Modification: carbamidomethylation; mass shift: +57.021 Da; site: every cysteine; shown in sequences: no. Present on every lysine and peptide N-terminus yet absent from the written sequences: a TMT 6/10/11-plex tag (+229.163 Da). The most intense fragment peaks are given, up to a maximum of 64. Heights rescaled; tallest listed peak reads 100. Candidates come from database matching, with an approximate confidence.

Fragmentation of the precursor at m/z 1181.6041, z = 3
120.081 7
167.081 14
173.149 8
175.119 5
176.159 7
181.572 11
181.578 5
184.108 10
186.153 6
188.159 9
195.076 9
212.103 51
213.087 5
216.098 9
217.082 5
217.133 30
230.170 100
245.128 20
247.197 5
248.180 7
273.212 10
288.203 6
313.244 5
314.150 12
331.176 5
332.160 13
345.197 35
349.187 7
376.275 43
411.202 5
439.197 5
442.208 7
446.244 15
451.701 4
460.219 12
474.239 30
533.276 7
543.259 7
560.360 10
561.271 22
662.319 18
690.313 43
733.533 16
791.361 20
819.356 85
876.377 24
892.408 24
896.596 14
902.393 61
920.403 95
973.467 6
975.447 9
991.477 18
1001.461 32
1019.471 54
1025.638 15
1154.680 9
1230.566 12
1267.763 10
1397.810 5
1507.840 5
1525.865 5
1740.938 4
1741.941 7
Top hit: DESEETVPNPFSQLTDQELEEYKK
Estimated probability: 99%
Mods: only the fixed ones; Formula: C147[13C]12H247N32[15N]3O55; Monoisotopic mass: 3541.7920 Da; Intensity explained: 83%; Backbone bonds with an ion: 15 of 23; From protein: Beta-adducin (Add2, Q9QYB8); Observed mass: 3541.790 Da
Peak assignments: tag ion 230.170; b6+ 920.403; b5+ 819.356; b6-H2O+ 902.393; b7+ 1019.471; PN internal 212.103; y1+ 376.275; b4+ 690.313; b1+ 345.197; b7-H2O+ 1001.461; b2+ 474.239; PF-CO internal 217.133; a6+ 892.408; b3+ 561.271; a5+ 791.361; PF internal 245.128; a7+ 991.477; a4+ 662.319; y2+ 733.533; a2+ 446.244; y4+ 1025.638; y3+ 896.596; PFS internal 332.160; b9+ 1230.566; PFS-H2O internal 314.150; PFSQ internal 460.219; y6+ 1267.763; PN-CO internal 184.108; SQ internal 216.098; y5+ 1154.680; immonium F 120.081; a3+ 533.276; b3-H2O+ 543.259; y10+ isotope 1741.941; y8-NH3+ 1507.840; ES internal 217.082; y10+ 1740.938

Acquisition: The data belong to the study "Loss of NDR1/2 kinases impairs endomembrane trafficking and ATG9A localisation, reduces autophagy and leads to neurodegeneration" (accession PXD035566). The sample originates from Mus musculus. Conditions of this sample: strain: C57BL/6J background; material: hippocampus; time: postnatal day 20; extract: total proteome (phospho-enrichment flow-through), high-pH reversed-phase fraction; tmt mix: 5 control and 5 Ndr1/2 double knockout hippocampi; fraction: high-pH fraction 4. Protease: trypsin. Acquisition: HCD on Orbitrap Eclipse.